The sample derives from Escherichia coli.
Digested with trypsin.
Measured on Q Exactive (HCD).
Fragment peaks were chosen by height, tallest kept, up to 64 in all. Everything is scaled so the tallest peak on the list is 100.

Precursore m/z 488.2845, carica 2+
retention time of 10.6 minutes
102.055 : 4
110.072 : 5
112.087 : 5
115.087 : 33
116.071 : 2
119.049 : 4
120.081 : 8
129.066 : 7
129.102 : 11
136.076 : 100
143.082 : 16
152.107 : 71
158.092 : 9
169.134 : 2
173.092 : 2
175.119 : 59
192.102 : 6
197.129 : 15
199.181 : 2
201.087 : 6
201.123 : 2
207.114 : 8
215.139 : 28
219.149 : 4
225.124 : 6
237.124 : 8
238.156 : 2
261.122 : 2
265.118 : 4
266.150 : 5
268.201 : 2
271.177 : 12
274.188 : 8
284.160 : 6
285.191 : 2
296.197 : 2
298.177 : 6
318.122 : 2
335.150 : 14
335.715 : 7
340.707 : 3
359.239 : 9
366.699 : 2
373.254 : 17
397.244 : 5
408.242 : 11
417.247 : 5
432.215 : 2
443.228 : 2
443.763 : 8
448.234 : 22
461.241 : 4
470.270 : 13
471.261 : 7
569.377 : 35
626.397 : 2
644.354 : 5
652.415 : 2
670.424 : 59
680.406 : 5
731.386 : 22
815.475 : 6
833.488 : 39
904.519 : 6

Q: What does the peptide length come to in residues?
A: It contains 8 residues.

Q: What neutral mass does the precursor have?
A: Subtract 1.00728 from the m/z and multiply the result by 2: 974.554 Da.

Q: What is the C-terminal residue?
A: That is arginine (R).

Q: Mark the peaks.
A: 112.087 = R-NH3 immonium, 115.087 = a2, 136.076 = Y immonium, 143.082 = b2, 158.092 = y1-NH3, 175.119 = y1, 237.124 = internal-YT-CO, 265.118 = internal-YT, 268.201 = internal-K[+68.0262]V-CO, 274.188 = y2, 285.191 = y4^2, 296.197 = internal-K[+68.0262]V, 298.177 = internal-TK[+68.0262], 335.715 = y5^2, 373.254 = y3, 397.244 = internal-TK[+68.0262]V, 408.242 = y6-H2O^2, 417.247 = y6^2, 443.228 = internal-YTK[+68.0262]-H2O, 443.763 = y7-H2O^2, 461.241 = internal-YTK[+68.0262], 569.377 = y4, 652.415 = y5-H2O, 670.424 = y5, 815.475 = y6-H2O, 833.488 = y6, 904.519 = y7

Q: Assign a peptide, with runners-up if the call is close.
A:
1. AAYTK[+68.0262]VVR, probability 99%

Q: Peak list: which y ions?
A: y1, y2, y3, y4, y5, y6 and y7.

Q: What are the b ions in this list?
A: b2.

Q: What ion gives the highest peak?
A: The peak at m/z 136.076 is the ion Y immonium, which here means the immonium ion of tyrosine.

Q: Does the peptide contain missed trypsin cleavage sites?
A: No.